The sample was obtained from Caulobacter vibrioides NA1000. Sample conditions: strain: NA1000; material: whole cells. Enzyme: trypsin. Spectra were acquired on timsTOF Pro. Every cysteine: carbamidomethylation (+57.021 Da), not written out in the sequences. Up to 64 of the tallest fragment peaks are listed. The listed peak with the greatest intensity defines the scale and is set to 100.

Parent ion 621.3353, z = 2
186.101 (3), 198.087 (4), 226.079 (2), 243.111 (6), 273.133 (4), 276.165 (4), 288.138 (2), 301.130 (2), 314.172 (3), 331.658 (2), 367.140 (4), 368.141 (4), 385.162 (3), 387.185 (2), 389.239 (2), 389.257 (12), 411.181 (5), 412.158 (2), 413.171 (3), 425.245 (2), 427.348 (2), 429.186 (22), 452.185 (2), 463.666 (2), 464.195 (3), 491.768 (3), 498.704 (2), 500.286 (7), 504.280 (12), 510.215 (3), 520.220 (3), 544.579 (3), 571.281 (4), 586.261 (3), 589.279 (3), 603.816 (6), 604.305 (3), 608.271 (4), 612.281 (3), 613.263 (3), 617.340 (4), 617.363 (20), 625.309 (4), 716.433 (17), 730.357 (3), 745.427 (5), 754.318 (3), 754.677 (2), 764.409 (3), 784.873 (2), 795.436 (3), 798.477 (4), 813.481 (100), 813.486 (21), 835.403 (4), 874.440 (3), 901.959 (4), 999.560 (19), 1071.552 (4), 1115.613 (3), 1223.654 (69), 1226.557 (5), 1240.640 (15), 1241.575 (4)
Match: QNWPVIDITR, very high, 99%
Calculated monoisotopic mass: 1240.6564 Da
Bonds covered: 7 of 9
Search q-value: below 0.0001
Protein: Putative pyruvate, phosphate dikinase regulatory protein (CC_0001, Q9AC59)
Precursor neutral mass: 1240.656 Da
Peaks accounted for: 276.165 is y2 | 389.257 is y3 | 504.280 is y4 | 617.363 is y5 | 716.433 is y6 | 813.481 is y7 | 999.560 is y8 | 500.286 is y8++ | 243.111 is b2 | 429.186 is b3 | 625.309 is b5 | 491.768 is y8-NH3++ | 226.079 is b2-NH3 | 411.181 is b3-H2O | 412.158 is b3-NH3 | 835.403 is b7-H2O | 273.133 is int(NW-CO) | 301.130 is int(NW)